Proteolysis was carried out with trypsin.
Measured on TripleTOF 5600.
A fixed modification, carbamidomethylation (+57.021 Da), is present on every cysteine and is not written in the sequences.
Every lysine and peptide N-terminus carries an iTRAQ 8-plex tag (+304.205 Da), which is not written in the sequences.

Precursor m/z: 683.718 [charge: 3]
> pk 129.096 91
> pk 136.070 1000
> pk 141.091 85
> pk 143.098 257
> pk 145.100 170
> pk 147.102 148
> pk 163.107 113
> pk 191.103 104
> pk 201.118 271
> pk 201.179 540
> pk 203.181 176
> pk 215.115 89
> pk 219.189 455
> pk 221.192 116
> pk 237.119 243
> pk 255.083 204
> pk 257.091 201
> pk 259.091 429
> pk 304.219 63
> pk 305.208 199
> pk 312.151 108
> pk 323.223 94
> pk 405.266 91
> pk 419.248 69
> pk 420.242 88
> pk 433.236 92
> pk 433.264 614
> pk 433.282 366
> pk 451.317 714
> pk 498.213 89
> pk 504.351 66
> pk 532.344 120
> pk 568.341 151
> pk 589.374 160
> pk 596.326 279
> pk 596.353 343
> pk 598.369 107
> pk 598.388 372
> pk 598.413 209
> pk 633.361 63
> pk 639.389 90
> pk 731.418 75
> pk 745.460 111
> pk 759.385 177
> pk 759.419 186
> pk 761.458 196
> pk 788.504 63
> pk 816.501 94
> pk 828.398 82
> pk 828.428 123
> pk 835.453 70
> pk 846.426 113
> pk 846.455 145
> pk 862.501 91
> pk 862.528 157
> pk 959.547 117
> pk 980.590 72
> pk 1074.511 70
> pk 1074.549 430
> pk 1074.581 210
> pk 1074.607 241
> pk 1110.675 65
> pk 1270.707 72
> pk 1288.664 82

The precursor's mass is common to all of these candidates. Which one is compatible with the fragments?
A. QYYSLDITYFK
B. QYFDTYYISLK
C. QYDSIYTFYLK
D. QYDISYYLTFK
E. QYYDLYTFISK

The answer is A.

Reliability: 99%
Peak assignments: b1 (433.26), y1 (451.32), a2 (568.34), b2 (596.33), y2 (598.39), b3 (759.39), y3 (761.46), b4-H2O (828.43), b4 (846.43), y4 (862.50), b6 (1074.55), b8 (1288.66)